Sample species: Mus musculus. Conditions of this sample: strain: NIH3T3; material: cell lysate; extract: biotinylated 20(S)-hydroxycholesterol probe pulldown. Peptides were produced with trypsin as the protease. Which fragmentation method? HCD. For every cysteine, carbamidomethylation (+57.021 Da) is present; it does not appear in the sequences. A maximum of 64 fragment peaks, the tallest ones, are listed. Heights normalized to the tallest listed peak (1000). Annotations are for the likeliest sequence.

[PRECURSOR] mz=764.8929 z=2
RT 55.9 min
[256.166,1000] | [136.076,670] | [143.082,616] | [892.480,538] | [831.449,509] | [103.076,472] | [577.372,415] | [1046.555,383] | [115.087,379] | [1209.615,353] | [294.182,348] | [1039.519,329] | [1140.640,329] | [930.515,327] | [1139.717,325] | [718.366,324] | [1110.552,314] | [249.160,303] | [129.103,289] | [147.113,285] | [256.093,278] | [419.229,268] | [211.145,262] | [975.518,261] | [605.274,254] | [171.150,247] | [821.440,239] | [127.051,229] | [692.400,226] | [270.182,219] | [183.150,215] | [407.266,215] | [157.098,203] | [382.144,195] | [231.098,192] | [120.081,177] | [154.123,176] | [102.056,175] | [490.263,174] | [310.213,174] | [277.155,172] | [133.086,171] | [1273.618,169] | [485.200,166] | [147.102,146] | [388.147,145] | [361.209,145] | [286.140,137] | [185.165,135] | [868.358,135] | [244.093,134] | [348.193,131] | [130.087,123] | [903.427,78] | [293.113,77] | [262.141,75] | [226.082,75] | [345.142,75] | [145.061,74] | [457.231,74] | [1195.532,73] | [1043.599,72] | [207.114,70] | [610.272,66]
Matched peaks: 147.113 = y1 +K, 294.182 = y2 +F, 407.266 = y3 +L, 577.372 = y5 +GL, 692.400 = y6 +D, 821.440 = y7 +E, 892.480 = y8 +A, 1039.519 = y9 +M(ox), 1110.552 = y10 +A, 1273.618 = y11 +Y, 143.082 = b1 +(carb)-V, 256.166 = b2 +I, 419.229 = b3 +Y, 490.263 = b4 +A, 129.103 = y1-H2O, 130.087 = y1-NH3, 277.155 = y2-NH3, 975.518 = y9-CH4SO, 1046.555 = y10-CH4SO, 1209.615 = y11-CH4SO, 115.087 = a1, 286.140 = internal DGL, 348.193 = internal IYA, 382.144 = internal YAM(ox), 102.056 = imm. E, 120.081 = imm. F, 136.076 = imm. Y
Proposed peptides: {"(carb)-VIYAM(ox)AEDGLLFK": "probable"}
Modified residues: carbamylation on the N-terminus and oxidation on M5; Molecular formula: C70H109N15O21S; Explained intensity: 55%; Cleavages seen: 11 of 12; Order not shown by the fragments: G9-L10